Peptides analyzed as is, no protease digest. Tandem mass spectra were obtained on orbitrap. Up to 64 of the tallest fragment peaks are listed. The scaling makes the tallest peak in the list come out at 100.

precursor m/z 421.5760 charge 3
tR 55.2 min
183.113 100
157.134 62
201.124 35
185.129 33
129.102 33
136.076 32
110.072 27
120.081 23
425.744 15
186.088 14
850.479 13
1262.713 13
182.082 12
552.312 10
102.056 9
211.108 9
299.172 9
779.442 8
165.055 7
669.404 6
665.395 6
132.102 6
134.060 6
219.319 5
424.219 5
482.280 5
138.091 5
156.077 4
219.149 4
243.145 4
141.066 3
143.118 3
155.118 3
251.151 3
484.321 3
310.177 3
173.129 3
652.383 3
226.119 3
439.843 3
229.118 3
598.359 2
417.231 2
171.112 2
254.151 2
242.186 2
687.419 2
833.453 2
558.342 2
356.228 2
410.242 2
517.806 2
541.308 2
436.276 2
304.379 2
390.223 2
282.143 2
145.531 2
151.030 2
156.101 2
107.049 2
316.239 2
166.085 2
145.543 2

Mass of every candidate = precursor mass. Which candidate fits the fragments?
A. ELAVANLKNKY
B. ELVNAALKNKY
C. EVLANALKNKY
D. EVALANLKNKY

EVALANLKNKY (D). Matched b and y ions per candidate: 9 for A, 5 for B, 9 for C and 12 for D.

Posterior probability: 0.99
Marked peaks: y_1 at 182.082; y_2 at 310.177; y_3 at 424.219; y_4 at 552.312; y_5 at 665.395; y_6 at 779.442; y_6 2+ at 390.223; y_7 at 850.479; y_7 2+ at 425.744; y_8 2+ at 482.280; y_9 2+ at 517.806; b_2 at 229.118; y_7-NH3 at 833.453; y_7-NH3 2+ at 417.231; b_2-H2O at 211.108; b_3-H2O at 282.143; a_1 at 102.056; a_2 at 201.124; parent at 1262.713; int. LAN at 299.172; int. NLK at 356.228; int. LKNK at 484.321; immonium Y at 136.076